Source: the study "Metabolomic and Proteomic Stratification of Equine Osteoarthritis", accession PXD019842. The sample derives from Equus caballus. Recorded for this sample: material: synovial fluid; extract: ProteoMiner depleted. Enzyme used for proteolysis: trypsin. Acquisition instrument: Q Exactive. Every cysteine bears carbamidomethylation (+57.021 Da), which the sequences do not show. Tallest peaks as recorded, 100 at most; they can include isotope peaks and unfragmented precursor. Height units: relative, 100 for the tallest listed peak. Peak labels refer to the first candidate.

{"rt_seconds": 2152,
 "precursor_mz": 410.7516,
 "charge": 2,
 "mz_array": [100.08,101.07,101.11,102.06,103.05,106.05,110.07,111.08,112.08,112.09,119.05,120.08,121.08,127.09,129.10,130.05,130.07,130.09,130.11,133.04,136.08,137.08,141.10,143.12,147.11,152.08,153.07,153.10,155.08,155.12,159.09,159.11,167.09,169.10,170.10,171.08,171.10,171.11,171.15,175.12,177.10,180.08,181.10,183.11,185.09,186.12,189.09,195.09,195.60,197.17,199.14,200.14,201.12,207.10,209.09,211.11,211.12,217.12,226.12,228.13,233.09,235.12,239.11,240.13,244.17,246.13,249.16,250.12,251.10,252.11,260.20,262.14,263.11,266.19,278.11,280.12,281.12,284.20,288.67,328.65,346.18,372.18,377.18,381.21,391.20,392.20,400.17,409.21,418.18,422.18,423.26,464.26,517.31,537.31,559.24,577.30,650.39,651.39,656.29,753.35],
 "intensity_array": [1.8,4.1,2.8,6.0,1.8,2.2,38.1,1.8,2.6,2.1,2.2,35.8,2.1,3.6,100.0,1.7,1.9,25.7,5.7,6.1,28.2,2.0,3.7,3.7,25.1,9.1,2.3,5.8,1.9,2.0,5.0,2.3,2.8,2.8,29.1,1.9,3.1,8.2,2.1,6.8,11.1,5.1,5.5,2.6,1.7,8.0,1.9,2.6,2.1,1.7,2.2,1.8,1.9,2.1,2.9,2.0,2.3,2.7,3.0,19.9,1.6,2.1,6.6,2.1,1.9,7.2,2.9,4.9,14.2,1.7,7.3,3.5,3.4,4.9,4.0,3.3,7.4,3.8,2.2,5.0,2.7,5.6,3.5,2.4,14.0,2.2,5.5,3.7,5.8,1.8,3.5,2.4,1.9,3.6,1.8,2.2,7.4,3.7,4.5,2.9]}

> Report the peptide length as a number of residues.
Its length is 7 residues.

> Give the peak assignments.
147.11: y1; 260.20: y2; 423.26: y3; 537.31: y4; 650.39: y5; 171.11: b2; 284.20: b3; 129.10: y1-H2O; 130.09: y1-NH3; 153.10: b2-H2O; 266.19: b3-H2O; 381.21: b4-NH3; 143.12: a2; 391.20: internal-INY; 101.11: imm(K); 136.08: imm(Y); 137.08: imm(Y) M+1; 392.20: internal-INY M+1; 651.39: y5 M+1

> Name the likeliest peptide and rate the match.
GIINYLK (95%)

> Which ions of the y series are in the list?
y1, y2, y3, y4 and y5.

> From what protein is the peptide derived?
Aminopeptidase (ERAP2, F6RHC5), residues 477 to 483.